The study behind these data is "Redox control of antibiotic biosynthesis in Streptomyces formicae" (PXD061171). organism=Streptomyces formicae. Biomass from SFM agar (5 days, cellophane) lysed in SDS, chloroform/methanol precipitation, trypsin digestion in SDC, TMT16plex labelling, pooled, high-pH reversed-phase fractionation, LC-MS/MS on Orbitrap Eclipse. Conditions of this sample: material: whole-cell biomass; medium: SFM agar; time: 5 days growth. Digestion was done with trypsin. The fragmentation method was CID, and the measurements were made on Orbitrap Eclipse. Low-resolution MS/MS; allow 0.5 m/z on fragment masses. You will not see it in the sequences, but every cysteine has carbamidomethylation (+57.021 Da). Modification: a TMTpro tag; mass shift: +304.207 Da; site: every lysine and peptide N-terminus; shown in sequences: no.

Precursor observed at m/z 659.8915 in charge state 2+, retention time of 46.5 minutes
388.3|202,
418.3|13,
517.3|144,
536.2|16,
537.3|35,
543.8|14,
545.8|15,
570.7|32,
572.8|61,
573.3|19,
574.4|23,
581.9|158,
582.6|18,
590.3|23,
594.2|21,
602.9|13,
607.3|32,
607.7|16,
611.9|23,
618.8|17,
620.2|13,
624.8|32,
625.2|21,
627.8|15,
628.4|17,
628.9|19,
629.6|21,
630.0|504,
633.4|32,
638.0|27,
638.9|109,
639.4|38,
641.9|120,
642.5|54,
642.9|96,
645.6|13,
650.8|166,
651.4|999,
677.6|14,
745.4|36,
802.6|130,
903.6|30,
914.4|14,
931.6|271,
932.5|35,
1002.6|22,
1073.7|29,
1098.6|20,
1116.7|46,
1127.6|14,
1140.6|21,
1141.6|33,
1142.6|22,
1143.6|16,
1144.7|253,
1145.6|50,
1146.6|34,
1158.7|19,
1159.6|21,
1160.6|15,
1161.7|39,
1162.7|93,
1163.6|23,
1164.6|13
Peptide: LRVEEAAAR
Reliability: 99%
Mods: only the fixed ones | Molecular formula: C50[13C]7H100N16[15N]2O17 | Calculated mass: 1317.7689 Da | Intensity explained: 32% | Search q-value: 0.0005 | Neutral mass: 1317.768 Da
Ions assigned: b5+ at 931.6 | b8+ at 1144.7 | y4+ at 388.3 | prec-H2O++ at 650.8 | y5+ at 517.3 | b4+ at 802.6 | b8+ isotope at 1145.6 | a8+ at 1116.7 | y7+ at 745.4 | b5+ isotope at 932.5 | a5+ at 903.6 | b7+ at 1073.7 | b2+ at 574.4 | b6+ at 1002.6